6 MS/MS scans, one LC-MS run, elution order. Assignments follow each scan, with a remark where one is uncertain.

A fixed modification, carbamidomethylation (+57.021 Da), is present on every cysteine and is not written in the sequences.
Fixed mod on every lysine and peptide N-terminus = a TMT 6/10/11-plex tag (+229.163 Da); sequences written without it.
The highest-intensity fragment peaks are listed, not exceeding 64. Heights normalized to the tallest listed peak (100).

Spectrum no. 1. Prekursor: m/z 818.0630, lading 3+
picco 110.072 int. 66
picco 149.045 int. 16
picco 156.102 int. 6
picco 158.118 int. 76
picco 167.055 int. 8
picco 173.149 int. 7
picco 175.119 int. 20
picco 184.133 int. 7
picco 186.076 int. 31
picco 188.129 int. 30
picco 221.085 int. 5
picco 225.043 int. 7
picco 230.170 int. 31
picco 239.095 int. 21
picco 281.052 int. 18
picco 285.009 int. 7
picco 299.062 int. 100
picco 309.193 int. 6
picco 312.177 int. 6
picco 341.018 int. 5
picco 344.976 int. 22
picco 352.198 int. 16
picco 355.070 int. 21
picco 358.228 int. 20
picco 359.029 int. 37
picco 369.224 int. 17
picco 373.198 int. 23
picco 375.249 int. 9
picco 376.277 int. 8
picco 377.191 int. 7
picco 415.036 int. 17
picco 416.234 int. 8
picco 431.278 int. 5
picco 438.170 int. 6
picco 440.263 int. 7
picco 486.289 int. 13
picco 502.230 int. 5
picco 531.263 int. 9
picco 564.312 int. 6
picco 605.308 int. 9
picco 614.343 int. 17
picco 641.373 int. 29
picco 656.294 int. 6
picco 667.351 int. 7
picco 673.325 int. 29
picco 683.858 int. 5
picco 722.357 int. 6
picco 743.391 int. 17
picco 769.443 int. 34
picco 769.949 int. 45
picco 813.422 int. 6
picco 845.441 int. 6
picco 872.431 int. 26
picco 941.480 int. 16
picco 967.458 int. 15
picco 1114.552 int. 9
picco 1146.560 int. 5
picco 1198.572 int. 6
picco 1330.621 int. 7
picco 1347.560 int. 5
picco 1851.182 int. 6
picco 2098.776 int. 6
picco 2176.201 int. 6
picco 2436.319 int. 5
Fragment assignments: 175.119 = y1 | 369.224 = y3 | 440.263 = y4 | 358.228 = b1 | 486.289 = b2 | 614.343 = b3 | 743.391 = b4 | 872.431 = b5 | 1114.552 = b7 | 1330.621 = b9 | 352.198 = y3-NH3 | 1198.572 = b8-NH3 | 110.072 = imm(H) | 230.170 = intact tag
Hits:
1. QQQEELETDHGAGDRSAPPR at M+2 [90%]
Molecular formula: C97[13C]4H161N32[15N]O38; Share of listed intensity explained: 26%; Taxon: Mus musculus; Order not fixed by the main ion series: L6-E7, T8-D9, H10-S16

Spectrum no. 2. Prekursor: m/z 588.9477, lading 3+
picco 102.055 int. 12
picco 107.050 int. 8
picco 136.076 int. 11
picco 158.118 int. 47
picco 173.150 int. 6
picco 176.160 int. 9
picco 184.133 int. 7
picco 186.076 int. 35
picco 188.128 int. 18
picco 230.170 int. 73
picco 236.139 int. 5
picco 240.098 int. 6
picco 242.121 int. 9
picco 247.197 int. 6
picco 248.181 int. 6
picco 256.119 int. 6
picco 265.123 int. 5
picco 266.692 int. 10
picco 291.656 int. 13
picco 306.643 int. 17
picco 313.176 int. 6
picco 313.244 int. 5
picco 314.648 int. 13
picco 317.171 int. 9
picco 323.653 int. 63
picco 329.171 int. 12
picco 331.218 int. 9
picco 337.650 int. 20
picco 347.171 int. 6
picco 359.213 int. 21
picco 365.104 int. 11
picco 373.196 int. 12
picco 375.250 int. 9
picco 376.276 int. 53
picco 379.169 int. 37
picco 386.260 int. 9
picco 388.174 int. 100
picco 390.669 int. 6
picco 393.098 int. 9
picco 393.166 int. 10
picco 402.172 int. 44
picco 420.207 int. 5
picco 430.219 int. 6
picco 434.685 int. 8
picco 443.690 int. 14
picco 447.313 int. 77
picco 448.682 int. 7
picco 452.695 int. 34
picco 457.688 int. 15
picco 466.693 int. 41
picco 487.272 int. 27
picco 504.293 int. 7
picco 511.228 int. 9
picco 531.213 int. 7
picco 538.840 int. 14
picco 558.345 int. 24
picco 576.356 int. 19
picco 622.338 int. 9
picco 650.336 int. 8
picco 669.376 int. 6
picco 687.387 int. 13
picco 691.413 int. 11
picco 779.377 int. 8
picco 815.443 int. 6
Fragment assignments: none made
Hits: unidentified

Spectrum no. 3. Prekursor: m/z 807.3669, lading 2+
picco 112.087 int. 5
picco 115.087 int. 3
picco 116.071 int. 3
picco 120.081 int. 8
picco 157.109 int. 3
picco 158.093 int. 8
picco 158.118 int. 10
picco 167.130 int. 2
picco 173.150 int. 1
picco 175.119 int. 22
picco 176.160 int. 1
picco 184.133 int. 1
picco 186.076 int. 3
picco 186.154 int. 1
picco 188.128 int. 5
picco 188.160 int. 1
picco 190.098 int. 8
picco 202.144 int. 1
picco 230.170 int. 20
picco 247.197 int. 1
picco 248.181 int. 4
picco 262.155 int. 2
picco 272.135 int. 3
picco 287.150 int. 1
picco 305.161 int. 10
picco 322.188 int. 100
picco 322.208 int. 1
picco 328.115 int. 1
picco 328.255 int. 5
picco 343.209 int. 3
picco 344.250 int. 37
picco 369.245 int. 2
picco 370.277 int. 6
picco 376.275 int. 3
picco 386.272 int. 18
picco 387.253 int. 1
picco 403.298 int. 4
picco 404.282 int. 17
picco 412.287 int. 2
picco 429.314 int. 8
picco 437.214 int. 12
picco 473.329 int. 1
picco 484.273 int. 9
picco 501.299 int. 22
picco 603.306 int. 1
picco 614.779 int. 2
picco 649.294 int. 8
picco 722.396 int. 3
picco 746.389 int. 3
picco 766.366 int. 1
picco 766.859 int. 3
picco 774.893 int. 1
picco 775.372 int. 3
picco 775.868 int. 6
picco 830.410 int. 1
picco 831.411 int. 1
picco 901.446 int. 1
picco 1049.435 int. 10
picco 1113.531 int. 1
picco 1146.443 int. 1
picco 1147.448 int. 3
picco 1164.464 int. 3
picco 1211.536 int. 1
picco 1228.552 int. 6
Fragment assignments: 175.119 = y1 | 322.188 = y2 | 437.214 = y3 | 649.294 = y5 | 386.272 = b1 | 501.299 = b2 | 157.109 = y1-H2O | 158.093 = y1-NH3 | 305.161 = y2-NH3 | 1049.435 = y9-CH4SO | 1164.464 = y10-CH4SO | 484.273 = b2-NH3 | 901.446 = b6-CH4SO | 1228.552 = b9-CH4SO | 775.372 = prec-CH4SO²⁺ | 328.115 = PDD internal | 112.087 = imm(R-NH3) | 120.081 = imm(F) | 230.170 = intact tag
Hits:
1. RN[Deamidated]GMM[Oxidation]EPDDFR [65%]
2. RN[Deamidated]GM[Oxidation]MEPDDFR [25%]
3. R[Deamidated]NGMM[Oxidation]EPDDFR [5%]
The doubt is over which residue is modified.
Taxon: Mus musculus

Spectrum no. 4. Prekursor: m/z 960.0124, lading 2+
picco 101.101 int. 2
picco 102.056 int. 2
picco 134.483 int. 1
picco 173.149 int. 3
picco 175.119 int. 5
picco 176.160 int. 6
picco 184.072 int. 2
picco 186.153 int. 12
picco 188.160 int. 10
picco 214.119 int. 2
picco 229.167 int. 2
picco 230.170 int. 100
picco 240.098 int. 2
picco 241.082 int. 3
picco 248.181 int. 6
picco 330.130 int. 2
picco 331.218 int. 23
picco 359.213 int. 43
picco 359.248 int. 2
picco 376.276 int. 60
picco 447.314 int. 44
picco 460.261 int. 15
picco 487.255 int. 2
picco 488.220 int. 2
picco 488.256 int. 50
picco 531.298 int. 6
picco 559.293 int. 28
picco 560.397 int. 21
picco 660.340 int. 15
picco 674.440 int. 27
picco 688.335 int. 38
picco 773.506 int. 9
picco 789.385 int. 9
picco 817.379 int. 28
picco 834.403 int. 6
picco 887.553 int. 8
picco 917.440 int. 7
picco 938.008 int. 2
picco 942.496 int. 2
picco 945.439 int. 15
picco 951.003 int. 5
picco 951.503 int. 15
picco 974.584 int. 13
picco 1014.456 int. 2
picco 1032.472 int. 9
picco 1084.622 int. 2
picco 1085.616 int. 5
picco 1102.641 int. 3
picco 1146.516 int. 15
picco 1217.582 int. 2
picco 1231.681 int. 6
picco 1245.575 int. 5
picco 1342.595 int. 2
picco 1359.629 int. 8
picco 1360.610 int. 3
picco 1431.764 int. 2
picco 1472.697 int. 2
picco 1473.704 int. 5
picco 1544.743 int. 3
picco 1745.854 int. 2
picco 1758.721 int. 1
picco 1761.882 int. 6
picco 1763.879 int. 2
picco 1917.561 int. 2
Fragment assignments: 376.276 = y1 | 447.314 = y2 | 560.397 = y3 | 674.440 = y4 | 773.506 = y5 | 887.553 = y6 | 974.584 = y7 | 1102.641 = y8 | 1231.681 = y9 | 1431.764 = y11 | 359.213 = b1 | 488.256 = b2 | 559.293 = b3 | 688.335 = b4 | 817.379 = b5 | 945.439 = b6 | 1032.472 = b7 | 1146.516 = b8 | 1245.575 = b9 | 1359.629 = b10 | 1472.697 = b11 | 359.248 = y1-NH3 | 1084.622 = y8-H2O | 1085.616 = y8-NH3 | 1014.456 = b7-H2O | 1342.595 = b10-NH3 | 331.218 = a1 | 460.261 = a2 | 531.298 = a3 | 660.340 = a4 | 789.385 = a5 | 917.440 = a6 | 1217.582 = a9 | 951.003 = prec-H2O²⁺ | 951.503 = prec-NH3²⁺ | 214.119 = NV internal | 330.130 = EAE internal | 102.056 = imm(E) | 230.170 = intact tag
Hits:
1. EEAEEQSNVNLAK [99%]
Molecular formula: C75[13C]8H137N19[15N]2O30; Share of listed intensity explained: 88%; Order not fixed by the main ion series: none

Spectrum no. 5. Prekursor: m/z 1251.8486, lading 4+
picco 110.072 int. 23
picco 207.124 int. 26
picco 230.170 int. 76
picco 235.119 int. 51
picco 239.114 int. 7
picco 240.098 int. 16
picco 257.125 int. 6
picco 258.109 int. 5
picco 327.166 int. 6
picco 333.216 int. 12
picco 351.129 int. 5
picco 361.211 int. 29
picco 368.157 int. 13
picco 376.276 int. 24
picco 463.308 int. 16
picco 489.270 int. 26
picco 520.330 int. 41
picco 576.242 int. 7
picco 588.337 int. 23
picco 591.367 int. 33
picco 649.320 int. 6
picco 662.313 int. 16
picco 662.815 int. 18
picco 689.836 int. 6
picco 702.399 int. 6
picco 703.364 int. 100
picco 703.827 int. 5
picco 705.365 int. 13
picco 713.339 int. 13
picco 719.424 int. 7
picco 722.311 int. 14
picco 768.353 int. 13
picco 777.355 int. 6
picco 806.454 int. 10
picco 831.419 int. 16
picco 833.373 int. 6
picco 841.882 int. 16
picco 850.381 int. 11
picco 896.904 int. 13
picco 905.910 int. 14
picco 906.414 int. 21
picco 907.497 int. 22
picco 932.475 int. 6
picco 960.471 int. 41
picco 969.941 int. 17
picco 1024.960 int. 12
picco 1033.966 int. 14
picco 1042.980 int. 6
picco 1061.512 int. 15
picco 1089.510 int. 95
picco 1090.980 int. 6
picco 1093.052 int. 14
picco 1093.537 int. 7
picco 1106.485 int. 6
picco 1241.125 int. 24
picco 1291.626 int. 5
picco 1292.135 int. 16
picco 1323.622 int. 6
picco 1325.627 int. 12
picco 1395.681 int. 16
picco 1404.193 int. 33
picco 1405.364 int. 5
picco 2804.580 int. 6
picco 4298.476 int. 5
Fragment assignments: 376.276 = y1 | 463.308 = y2 | 520.330 = y3 | 591.367 = y4 | 719.424 = y5 | 806.454 = y6 | 907.497 = y7 | 713.339 = y11²⁺ | 1291.626 = y20²⁺ | 1404.193 = y22²⁺ | 361.211 = b1 | 489.270 = b2 | 588.337 = b3 | 703.364 = b4 | 831.419 = b5 | 960.471 = b6 | 1089.510 = b7 | 1323.622 = b9 | 662.313 = b9²⁺ | 777.355 = b11²⁺ | 841.882 = b12²⁺ | 905.910 = b13²⁺ | 969.941 = b14²⁺ | 1033.966 = b15²⁺ | 702.399 = y5-NH3 | 1395.681 = y22-NH3²⁺ | 703.827 = b10-H2O²⁺ | 768.353 = b11-H2O²⁺ | 833.373 = b12-NH3²⁺ | 896.904 = b13-H2O²⁺ | 1024.960 = b15-H2O²⁺ | 333.216 = a1 | 932.475 = a6 | 1061.512 = a7 | 207.124 = PH-CO internal | 235.119 = PH internal | 239.114 = HT internal | 240.098 = QE-H2O internal | 257.125 = QQ internal | 258.109 = QE internal | 327.166 = PQT internal | 368.157 = HTE internal | 722.311 = PHTEEQ internal | 110.072 = imm(H) | 230.170 = intact tag | 662.815 = b9²⁺ iso1 | 906.414 = b13²⁺ iso1 | 1292.135 = y20²⁺ iso1
Hits:
1. MQVDQEEPHTEEQQQQPQTPAENKAESEEMETSQAGSK at M+3 [98%]
Molecular formula: C197[13C]12H333N54[15N]3O80S2; Share of listed intensity explained: 88%; Taxon: Mus musculus; Order not fixed by the main ion series: P8-H9, T10-E11, P17-Q18, T19-S27, E28-E31

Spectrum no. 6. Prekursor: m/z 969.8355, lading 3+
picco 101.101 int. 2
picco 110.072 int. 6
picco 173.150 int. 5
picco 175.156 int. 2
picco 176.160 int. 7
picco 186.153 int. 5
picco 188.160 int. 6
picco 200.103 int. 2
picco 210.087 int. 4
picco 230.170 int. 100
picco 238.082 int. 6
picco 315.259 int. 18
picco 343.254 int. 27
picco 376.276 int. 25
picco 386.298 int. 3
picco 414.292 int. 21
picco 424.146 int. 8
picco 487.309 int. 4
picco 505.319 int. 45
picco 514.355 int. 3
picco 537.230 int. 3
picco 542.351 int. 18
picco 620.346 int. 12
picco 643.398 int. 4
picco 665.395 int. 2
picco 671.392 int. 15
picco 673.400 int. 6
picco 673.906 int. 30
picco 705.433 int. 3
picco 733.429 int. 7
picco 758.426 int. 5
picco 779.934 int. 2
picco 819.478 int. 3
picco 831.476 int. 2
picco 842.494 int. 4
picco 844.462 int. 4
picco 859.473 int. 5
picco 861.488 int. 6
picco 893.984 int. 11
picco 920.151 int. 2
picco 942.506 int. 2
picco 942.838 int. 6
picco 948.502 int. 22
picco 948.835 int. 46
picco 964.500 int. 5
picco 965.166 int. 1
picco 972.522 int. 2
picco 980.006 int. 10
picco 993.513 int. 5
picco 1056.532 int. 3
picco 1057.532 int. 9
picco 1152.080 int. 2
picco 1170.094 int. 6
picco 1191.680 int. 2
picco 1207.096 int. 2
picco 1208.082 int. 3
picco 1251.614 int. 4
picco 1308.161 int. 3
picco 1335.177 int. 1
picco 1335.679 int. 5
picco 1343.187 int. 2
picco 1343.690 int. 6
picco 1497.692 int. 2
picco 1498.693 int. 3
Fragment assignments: 376.276 = y1 | 505.319 = y2 | 620.346 = y3 | 733.429 = y4 | 861.488 = y5 | 673.906 = y7²⁺ | 779.934 = y9²⁺ | 893.984 = y11²⁺ | 343.254 = b1 | 414.292 = b2 | 542.351 = b3 | 671.392 = b4 | 758.426 = b5 | 859.473 = b6 | 487.309 = y2-H2O | 972.522 = y6-NH3 | 665.395 = y7-NH3²⁺ | 942.506 = b7-CH4SO | 1057.532 = b8-CH4SO | 1497.692 = b12-CH4SO | 315.259 = a1 | 386.298 = a2 | 514.355 = a3 | 643.398 = a4 | 831.476 = a6 | 948.502 = prec-CH4SO³⁺ | 200.103 = AQ internal | 230.170 = intact tag | 948.835 = prec-CH4SO³⁺ iso1 | 1498.693 = b12-CH4SO iso1
Hits:
1. LAQESTM[Oxidation]DVEN[Ammonia-loss]DKQQLDEK [40%]
2. LAQESTM[Oxidation]DVENDKQ[Ammonia-loss]QLDEK [20%]
3. LAQESTM[Oxidation]DVENDKQQ[Ammonia-loss]LDEK [15%]
The doubt is over which residue is modified.

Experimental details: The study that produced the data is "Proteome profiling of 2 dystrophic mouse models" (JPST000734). Source species: Mus musculus. Digestion was done with trypsin. Recorded with HCD fragmentation (instrument: Q Exactive).